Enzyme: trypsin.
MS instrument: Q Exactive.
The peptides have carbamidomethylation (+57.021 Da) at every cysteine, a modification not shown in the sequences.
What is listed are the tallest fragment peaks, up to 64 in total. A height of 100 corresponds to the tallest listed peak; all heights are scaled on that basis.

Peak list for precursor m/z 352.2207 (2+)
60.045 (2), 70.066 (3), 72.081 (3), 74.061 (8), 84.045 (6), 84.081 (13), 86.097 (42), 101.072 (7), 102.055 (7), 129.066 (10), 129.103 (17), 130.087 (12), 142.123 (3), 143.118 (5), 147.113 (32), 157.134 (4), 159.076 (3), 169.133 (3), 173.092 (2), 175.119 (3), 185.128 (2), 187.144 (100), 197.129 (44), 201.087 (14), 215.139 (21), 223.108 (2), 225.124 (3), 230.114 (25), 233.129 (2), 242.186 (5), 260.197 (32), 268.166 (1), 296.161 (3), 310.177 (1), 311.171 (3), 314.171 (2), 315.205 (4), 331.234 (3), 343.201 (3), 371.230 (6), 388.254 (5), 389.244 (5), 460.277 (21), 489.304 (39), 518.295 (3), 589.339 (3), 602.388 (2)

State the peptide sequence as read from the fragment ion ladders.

For precursor m/z 352.2207 and charge 2+: neutral mass 702.427 Da.

y ladder (C-terminus first), start = water + proton (19.018):
y1 147.113: +128.095 = K
y2 260.197: +113.084 = L/I
y3 331.234: +71.037 = A
y4 388.254: +57.020 = G
y5 489.304: +101.050 = T
y6 602.388: +113.084 = L/I
From the last y ion up to MH+: 101.05 = T

The peptide assignment is TITGALK, for which the calculated mass is 702.428 Da. Caveat: nothing in these steps tells L from I.

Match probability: 0.99
Marked peaks: 74.061 = a1; 84.081 = imm(K-NH3); 86.097 = imm(L/I); 101.072 = int. GA-CO; 129.066 = int. GA; 129.103 = y1-H2O; 130.087 = y1-NH3; 147.113 = y1; 157.134 = int. AL-CO; 159.076 = int. TG; 185.128 = int. AL; 187.144 = a2; 197.129 = b2-H2O; 215.139 = b2; 230.114 = int. TGA; 242.186 = y2-H2O; 260.197 = y2; 331.234 = y3; 371.230 = y4-NH3; 388.254 = y4; 489.304 = y5; 602.388 = y6